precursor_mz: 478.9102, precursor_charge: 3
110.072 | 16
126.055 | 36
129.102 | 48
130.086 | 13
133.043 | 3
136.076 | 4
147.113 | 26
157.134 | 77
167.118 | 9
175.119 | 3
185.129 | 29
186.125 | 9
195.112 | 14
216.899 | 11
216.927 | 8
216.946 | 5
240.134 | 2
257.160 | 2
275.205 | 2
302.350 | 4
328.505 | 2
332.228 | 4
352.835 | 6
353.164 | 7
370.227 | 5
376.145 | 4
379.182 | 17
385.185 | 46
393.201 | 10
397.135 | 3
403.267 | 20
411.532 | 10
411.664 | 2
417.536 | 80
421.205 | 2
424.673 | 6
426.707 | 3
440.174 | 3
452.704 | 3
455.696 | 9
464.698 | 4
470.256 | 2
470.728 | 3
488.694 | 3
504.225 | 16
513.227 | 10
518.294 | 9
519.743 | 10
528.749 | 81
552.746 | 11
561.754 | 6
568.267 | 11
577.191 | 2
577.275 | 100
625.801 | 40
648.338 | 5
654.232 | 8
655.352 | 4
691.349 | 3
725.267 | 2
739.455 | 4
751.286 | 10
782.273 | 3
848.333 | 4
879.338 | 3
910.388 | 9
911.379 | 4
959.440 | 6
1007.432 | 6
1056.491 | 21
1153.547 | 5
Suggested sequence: ALPPPGSC[Carbamidomethyl]HDAGKK (99%)
Modified residues: carbamidomethylation on C8
Precursor error: +0.2 ppm
Intensity explained: 71%
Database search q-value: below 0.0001
Precursor neutral mass: 1433.709 Da
Order not shown by the fragments: A1-L2, G6-C8
Matched peaks: y11++ = 577.275, y10++ = 528.749, y12+++ = 417.536, a2+ = 157.134, y1-H2O+ = 129.102, y11+++ = 385.185, y12++ = 625.801, b2+ = 185.129, y1+ = 147.113, y10+ = 1056.491, y4+ = 403.267, immonium H = 110.072, internal-PP = 195.112, y1-NH3+ = 130.086, y11-H2O++ = 568.267, y10-H2O++ = 519.743, internal-GK = 186.125, b2-H2O+ = 167.118, y5+ = 518.294, internal-PGSC[Carbamidomethyl]HD = 654.232, y9+ = 959.440, y11+ = 1153.547, y6+ = 655.352, y3+ = 332.228, immonium C(cam) = 133.043, internal-AGK = 257.160, y2+ = 275.205

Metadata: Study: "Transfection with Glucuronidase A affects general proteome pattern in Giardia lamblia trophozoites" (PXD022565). Organism: Giardia duodenalis assemblage B. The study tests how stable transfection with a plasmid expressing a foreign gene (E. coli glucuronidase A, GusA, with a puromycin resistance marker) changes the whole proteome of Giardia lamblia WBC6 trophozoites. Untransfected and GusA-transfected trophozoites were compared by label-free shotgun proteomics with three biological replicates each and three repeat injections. Sample details: strain: WBC6; material: trophozoites; genotype: wild type (untransfected); medium: modified TYI-S-33. Protease for the digest: trypsin. Setup: Q Exactive HF, HCD.